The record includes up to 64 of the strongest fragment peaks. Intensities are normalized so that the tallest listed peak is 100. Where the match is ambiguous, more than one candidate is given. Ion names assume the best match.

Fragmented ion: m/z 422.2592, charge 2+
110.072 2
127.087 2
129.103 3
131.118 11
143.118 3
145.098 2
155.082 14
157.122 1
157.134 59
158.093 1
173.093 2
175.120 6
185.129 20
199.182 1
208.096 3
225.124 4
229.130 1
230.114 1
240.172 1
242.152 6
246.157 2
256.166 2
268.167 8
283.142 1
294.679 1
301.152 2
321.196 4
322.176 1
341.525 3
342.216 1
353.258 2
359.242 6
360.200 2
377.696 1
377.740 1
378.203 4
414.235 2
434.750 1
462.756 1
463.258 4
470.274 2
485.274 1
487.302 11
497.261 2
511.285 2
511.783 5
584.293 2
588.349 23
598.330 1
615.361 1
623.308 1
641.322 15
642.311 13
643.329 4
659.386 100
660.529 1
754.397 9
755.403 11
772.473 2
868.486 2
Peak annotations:
y1 +R: 175.120
y2 +A: 246.157
y3 +L: 359.242
y4 +Q: 487.302
y5 +T: 588.349
y5^2: 294.679
y6 +A: 659.386
y7 +I: 772.473
b2 +AI: 185.129
b3 +A: 256.166
b5 +TQ: 485.274
y1-NH3: 158.093
y2-NH3: 229.130
y3-NH3: 342.216
y4-NH3: 470.274
a2: 157.134
int. AT-CO: 145.098
int. AT-H2O: 155.082
int. AT: 173.093
int. TQ: 230.114
int. ATQ-H2O: 283.142
int. ATQ: 301.152
int. IATQ: 414.235
Best match: AIATQLAR
Match probability: 99%
Precursor error: +7.6 ppm
Intensity explained: 66%
Measured neutral mass: 842.504 Da
Probable second peptide in the scan: LQPGIIGSHANR, charge 3, m/z 421.57; its peaks: b2 242.152, y3 360.200, y4 497.261, y5 584.293, y7 754.397

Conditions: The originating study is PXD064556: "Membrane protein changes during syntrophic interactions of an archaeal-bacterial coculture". The study's record names Nitratidesulfovibrio vulgaris str. Hildenborough and Methanococcus maripaludis S2. Experimental condition: material: whole cells; medium: CCMA medium, anaerobic, 37 °C; time: stationary phase. Digested with trypsin. Instrument: Orbitrap Exploris 480 (fragmentation by HCD).